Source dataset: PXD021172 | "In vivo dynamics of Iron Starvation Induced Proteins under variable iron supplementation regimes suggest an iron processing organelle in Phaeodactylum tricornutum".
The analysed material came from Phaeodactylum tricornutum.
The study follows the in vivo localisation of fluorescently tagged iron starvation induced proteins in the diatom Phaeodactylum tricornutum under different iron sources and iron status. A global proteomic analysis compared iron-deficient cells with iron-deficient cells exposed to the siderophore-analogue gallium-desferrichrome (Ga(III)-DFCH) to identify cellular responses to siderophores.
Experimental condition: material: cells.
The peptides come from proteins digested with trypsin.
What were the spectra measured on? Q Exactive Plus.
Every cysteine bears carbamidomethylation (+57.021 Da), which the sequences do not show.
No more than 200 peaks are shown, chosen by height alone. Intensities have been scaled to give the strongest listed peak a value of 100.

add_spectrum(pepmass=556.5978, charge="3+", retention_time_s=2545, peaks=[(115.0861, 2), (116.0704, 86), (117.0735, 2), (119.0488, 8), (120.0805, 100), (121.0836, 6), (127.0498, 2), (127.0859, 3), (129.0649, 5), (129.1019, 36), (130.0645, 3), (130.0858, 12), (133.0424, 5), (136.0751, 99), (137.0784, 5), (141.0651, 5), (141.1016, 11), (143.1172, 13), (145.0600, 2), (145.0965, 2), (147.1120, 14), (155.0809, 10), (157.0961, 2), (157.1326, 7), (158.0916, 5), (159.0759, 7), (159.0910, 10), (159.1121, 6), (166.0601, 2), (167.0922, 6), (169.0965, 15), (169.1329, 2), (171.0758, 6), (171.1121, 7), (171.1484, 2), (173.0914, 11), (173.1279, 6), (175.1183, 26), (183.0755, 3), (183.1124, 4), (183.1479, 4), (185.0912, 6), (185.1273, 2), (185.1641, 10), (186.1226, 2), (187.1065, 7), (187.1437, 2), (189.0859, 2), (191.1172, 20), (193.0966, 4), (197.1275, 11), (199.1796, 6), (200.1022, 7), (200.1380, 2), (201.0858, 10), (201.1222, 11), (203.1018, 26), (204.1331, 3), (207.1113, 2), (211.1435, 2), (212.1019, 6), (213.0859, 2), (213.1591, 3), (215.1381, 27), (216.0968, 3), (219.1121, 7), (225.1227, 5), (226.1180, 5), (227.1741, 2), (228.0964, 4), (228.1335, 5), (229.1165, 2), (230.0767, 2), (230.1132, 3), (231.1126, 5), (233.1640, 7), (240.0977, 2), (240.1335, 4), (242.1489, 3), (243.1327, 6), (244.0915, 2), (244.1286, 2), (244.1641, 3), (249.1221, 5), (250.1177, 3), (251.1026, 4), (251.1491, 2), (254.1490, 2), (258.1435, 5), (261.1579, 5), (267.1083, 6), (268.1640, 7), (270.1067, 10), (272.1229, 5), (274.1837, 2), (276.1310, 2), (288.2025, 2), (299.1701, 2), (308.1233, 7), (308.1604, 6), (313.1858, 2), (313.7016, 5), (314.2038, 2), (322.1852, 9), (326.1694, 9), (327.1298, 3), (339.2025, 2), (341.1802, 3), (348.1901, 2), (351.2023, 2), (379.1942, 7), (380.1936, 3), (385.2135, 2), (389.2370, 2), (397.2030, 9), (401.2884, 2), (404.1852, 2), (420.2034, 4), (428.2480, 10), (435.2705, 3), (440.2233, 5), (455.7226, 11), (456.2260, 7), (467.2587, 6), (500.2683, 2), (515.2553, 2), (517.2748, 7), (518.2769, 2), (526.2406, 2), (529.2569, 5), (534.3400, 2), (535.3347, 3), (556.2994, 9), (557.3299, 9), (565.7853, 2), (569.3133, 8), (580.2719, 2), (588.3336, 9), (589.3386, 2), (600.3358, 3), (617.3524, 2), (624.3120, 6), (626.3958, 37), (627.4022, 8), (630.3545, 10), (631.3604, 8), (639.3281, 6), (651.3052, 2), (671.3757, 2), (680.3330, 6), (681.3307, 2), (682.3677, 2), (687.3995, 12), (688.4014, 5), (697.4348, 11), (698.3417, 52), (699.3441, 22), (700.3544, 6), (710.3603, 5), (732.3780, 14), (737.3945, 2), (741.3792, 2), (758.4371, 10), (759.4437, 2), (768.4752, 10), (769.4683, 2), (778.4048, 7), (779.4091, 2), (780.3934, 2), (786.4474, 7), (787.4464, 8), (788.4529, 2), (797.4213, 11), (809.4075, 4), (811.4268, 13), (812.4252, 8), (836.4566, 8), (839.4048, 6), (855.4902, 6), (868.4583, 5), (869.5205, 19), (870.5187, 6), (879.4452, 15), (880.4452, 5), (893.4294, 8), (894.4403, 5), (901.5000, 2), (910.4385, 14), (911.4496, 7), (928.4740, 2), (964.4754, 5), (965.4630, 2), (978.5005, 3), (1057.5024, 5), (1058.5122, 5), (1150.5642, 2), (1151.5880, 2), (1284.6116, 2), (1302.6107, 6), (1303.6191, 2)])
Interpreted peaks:
ion	m/z
y1 +P	116.0704
y2 +S	203.1018
b3 +KMH	397.2030
b4 +E	526.2406
b5 +I	639.3281
b6 +A	710.3603
b7 +E	839.4048
b7^2+	420.2034
b8 +A	910.4385
b8^2+	455.7226
b9 +F	1057.5024
b9^2+	529.2569
b12 +TSG	1302.6107
y2-H2O	185.0912
b3-H2O	379.1942
b12-H2O	1284.6116
a6	682.3677
internal AEA	272.1229
internal SGY	308.1233
internal HEI	380.1936
imm. F	120.0805
imm. Y	136.0751
y1 13C	117.0735
imm. F 13C	121.0836
imm. Y 13C	137.0784
b8^2+ 13C	456.2260
b8 13C	911.4496
b9 13C	1058.5122
b12 13C	1303.6191
Candidate: KMHEIAEAFTSGYSP
Reliability: high, 99%
Modified residues: none
Calculated mass: 1666.7661 Da
Intensity explained: 30%
Cleavages seen: 10 of 14
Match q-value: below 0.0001
Neutral mass: 1666.772 Da
Residues whose order the peaks leave open: K1-H3, T10-G12
Probable second peptide in the scan: IHAIVCNAGVLLNDR (3+, m/z 555.64): y1 175.1183, b2 251.1491, b3 322.1852, y3 404.1852, b4 435.2705, b5 534.3400, y5 630.3545, y7 786.4474, b8 879.4452